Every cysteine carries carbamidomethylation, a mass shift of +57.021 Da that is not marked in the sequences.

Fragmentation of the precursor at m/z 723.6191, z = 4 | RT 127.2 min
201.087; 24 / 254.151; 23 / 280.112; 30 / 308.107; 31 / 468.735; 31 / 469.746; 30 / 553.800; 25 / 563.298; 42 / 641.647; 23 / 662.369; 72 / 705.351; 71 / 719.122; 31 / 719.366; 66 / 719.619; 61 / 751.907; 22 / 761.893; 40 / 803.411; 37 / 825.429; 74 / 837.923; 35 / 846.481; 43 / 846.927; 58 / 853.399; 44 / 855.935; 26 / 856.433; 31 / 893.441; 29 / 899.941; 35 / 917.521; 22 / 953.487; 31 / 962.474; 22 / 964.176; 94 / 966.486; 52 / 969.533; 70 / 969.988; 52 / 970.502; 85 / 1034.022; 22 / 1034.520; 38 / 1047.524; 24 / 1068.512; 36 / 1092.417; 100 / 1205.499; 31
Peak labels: 468.735 [y(7)-17^2]; 553.800 [b(9)^2]; 563.298 [y(4)]; 641.647 [y(16)^3]; 662.369 [y(5)]; 705.351 [b(12)^2]; 719.122 [precursor-18^4]; 719.366 [precursor-17^4]; 719.619 [precursor-17^4+i]; 761.893 [b(13)^2]; 803.411 [b(14)-18^2]; 825.429 [y(6)]; 846.927 [b(15)-18^2]; 855.935 [b(15)^2]; 856.433 [b(15)^2+i]; 893.441 [y(15)^2]; 953.487 [y(7)]; 969.533 [b(8)]; 969.988 [b(17)^2]; 1034.022 [b(18)^2]; 1034.520 [b(18)^2+i]; 1068.512 [y(8)]
Putative peptide: LLRFQSSHHSTDITSLDQYVERMK
Confidence: fairly confident, 90%
Formula: C125H199N37O40S
Precursor mass error: +2.7 ppm
Intensity explained: 56%
Backbone bonds with an ion: 10 of 23
Measured neutral mass: 2890.447 Da

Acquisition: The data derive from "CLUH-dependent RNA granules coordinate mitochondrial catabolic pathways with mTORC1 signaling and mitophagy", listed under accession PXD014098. Sample organism: Mus musculus. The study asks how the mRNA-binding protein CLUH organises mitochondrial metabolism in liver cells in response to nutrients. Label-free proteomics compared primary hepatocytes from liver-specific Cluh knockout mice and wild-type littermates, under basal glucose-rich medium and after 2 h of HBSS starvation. Digestion was done with trypsin. The measurements used Q Exactive as the mass spectrometer and HCD for fragmentation.